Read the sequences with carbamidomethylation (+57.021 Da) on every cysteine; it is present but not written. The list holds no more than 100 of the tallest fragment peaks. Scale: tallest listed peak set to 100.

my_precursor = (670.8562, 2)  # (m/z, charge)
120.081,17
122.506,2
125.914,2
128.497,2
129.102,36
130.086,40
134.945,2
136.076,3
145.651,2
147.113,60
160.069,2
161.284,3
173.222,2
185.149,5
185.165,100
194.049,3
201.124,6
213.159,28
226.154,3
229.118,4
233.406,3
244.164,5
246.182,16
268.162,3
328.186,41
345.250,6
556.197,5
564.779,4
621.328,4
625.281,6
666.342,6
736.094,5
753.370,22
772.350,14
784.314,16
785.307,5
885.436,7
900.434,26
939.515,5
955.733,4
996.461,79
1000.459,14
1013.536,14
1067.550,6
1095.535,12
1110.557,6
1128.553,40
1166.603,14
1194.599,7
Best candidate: VIDLFSSPDVVK + a sodium ion in place of a proton (+21.982 Da) (site open)
Posterior probability: 90%
Not ruled out: none close
Peak labels: 120.08: imm(F); 129.10: y1-H2O; 130.09: y1-NH3; 147.11: y1; 185.17: a2; 201.12: internal ID-CO; 213.16: b2; 229.12: internal ID; 246.18: y2; 328.19: b3; 345.25: y3; 564.78: y10^2; 621.33: y11^2; 666.34: y6; 753.37: y7; 900.43: y8; 996.46: b9; 1013.54: y9; 1095.54: b10; 1110.56: y10-H2O; 1128.55: y10; 1166.60: a11; 1194.60: b11

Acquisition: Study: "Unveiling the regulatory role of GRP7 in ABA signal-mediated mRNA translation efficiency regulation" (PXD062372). Species of origin: Arabidopsis thaliana. The sample: material: seedlings, 3 days old; strain: Col-0; genotype: pACTIN2::FLAG-eL18y transgenic; extract: anti-FLAG immunoprecipitate; method: in-gel digest, nanoLC-MS/MS Q Exactive. Digestion of the proteins employed trypsin. Fragmentation was done with HCD.